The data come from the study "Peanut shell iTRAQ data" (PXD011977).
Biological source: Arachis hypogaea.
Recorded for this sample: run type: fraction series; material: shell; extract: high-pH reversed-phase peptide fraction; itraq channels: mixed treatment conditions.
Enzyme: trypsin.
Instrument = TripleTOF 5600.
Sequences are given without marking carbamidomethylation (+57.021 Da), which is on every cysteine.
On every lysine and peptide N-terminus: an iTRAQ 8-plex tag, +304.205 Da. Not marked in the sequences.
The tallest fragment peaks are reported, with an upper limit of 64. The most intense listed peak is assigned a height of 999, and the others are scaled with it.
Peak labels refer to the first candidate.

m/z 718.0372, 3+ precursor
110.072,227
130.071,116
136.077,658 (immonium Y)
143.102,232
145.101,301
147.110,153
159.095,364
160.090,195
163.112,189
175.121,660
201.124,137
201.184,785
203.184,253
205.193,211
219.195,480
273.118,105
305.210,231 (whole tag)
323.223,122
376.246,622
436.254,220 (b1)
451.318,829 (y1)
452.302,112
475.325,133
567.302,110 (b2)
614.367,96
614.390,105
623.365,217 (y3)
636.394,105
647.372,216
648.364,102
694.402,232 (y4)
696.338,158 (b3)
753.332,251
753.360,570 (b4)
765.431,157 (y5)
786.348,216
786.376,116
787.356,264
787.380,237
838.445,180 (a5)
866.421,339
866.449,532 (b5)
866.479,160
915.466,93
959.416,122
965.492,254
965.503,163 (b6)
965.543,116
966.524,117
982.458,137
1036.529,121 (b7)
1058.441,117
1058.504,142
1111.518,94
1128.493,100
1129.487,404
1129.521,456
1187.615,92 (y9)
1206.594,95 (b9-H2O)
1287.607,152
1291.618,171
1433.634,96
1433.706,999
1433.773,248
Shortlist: {"MMEGIVATSYAAGDK": "confident"}
Calculated mass: 2151.1165 Da | Intensity explained: 29% | Bonds covered: 11 of 14 | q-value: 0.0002